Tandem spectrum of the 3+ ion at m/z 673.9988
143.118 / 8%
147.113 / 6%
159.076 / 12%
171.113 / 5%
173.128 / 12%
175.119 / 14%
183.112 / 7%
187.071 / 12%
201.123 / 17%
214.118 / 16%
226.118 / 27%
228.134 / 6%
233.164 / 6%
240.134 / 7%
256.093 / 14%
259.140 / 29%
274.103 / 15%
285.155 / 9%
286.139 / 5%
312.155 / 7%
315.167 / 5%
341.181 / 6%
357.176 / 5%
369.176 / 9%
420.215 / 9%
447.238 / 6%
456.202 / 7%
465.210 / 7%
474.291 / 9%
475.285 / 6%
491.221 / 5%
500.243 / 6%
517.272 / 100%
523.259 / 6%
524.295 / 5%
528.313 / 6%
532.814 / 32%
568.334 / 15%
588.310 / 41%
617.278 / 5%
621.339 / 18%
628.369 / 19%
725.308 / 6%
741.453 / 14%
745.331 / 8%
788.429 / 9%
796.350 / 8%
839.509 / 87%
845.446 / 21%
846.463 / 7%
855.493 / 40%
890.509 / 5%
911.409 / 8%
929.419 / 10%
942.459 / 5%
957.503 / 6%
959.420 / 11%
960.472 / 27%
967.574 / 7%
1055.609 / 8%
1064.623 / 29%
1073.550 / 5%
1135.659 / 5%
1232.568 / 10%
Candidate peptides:
1. ISESAEQTTLDGLSAPGTSR (confidence 99%)
Modified residues: none
Chemical formula: C82H138N24O35
Precursor mass error: -0.5 ppm
Observed mass: 2018.975 Da
Peaks accounted for:
517.27 y5
588.31 y6
259.14 y5++
960.47 y10
226.12 APG internal
845.45 y9
201.12 b2
175.12 y1
173.13 a2
929.42 b9-H2O
1232.57 b12
420.22 y4
788.43 y8
745.33 b7
183.11 b2-H2O
312.16 b3-H2O
500.24 y5-NH3
286.14 LDG internal
617.28 b6
1073.55 y11
942.46 y10-H2O

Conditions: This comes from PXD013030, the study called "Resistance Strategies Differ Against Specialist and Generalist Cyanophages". The sample: organism: Synechococcus; treatment: uninfected. Proteolysis was carried out with trypsin. Measured on Q Exactive (HCD).